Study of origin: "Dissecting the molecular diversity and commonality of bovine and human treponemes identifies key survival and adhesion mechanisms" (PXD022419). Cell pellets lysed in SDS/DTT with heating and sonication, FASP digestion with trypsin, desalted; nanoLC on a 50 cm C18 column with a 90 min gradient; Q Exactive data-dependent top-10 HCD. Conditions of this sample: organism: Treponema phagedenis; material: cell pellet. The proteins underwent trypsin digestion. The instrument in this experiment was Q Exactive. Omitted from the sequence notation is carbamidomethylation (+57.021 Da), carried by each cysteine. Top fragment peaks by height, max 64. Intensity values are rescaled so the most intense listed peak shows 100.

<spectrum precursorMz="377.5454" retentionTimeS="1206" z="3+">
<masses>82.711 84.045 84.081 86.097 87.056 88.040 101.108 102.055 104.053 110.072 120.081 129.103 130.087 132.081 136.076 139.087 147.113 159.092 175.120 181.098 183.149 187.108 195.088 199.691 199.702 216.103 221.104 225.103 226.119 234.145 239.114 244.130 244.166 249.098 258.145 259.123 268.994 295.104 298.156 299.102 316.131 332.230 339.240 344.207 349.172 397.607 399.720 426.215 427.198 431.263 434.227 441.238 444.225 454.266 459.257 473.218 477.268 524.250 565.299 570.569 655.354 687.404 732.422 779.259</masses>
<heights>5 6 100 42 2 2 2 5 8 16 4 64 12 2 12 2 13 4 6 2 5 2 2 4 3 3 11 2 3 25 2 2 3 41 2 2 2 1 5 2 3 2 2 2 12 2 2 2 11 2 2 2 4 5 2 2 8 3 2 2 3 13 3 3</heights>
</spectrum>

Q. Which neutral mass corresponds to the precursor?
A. Neutral mass = 3 × (m/z − 1.00728) = 1129.614 Da.

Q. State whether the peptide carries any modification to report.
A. Modifications to report: none.

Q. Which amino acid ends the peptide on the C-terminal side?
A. Lysine (K)

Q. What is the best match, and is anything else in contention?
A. KWEPIKDSK [firm, 99%]

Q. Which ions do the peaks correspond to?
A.
147.113 → y1
234.145 → y2
349.172 → y3
477.268 → y4
687.404 → y6
344.207 → y6++
444.225 → b3
129.103 → y1-H2O
130.087 → y1-NH3
459.257 → y4-H2O
399.720 → y7-H2O++
298.156 → b2-NH3
426.215 → b3-H2O
427.198 → b3-NH3
524.250 → b4-NH3
101.108 → a1
339.240 → internal PIK
454.266 → internal PIKD
84.045 → immonium E-H2O
84.081 → immonium K-NH3
86.097 → immonium L/I
88.040 → immonium D
102.055 → immonium E
159.092 → immonium W

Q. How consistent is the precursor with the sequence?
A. The mass error is +1.1 ppm, as the calculated m/z is 377.5450.

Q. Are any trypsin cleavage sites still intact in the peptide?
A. 2: after K1 and K6.

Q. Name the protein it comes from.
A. Putative 5'-nucleotidase (TPHV1_50079, A0A0B7GVV9, Treponema phagedenis), residues 530 to 538 (not unique: other genes encoding it, 1).

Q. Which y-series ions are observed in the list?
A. y1, y2, y3, y4 and y6.